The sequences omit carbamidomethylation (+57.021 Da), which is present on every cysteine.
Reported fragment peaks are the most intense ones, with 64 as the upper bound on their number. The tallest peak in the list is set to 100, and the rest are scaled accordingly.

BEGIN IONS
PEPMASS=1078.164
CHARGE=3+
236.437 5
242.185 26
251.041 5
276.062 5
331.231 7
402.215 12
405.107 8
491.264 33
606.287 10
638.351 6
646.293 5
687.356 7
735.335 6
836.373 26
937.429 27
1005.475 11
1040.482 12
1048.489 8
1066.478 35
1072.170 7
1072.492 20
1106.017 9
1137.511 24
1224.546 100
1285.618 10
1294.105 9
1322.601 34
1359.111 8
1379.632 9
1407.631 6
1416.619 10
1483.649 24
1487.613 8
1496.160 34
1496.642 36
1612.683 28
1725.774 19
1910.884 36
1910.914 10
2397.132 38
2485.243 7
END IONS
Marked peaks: y3 at 331.231, y4 at 491.264, y5 at 606.287, y6 at 735.335, y8 at 937.429, y9 at 1066.478, y10 at 1137.511, y11 at 1224.546, y13 at 1483.649, y14 at 1612.683, y15 at 1725.774, y17 at 1910.884, y18^2 at 1005.475, y20^2 at 1106.017, y23^2 at 1294.105, y26^2 at 1496.160, b2 at 242.185, b3 at 402.215, b5 at 646.293, b6 at 836.373, b11 at 1322.601, b12 at 1379.632, b18^2 at 1048.489, b21 at 2397.132, y19-NH3^2 at 1040.482, y25-NH3^2 at 1407.631, y26-NH3^2 at 1487.613, precursor-H2O^3 at 1072.170, precursor-NH3^3 at 1072.492, CD internal at 276.062, CDE internal at 405.107
Proposed peptide: LKCDEW[Trp->Kynurenin]SVNSVGKIECVSAETTEDCIAK
Chance of being right: 85%
Lower-ranked matches: none found
PTMs: oxidation to kynurenine on W6 | Elemental formula: C133H218N36O51S3 | Theoretical neutral mass: 3231.4734 Da | Explained intensity: 86% | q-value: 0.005 | From protein: Serotransferrin (TF, P02787) | Location: 372-399 | Measured neutral mass: 3231.470 Da | Residues the ladder does not order: L1-K2, D4-E5, S7-V8, N9-S10, C16-V17, I26-K28

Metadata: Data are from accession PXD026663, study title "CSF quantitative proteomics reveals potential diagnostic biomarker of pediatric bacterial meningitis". Derived from Homo sapiens. Sample conditions: material: cerebrospinal fluid. Digestion of the proteins employed trypsin. Instrument | Q Exactive. Processing: isotope clusters collapsed and converted to charge 1; other peaks left as measured.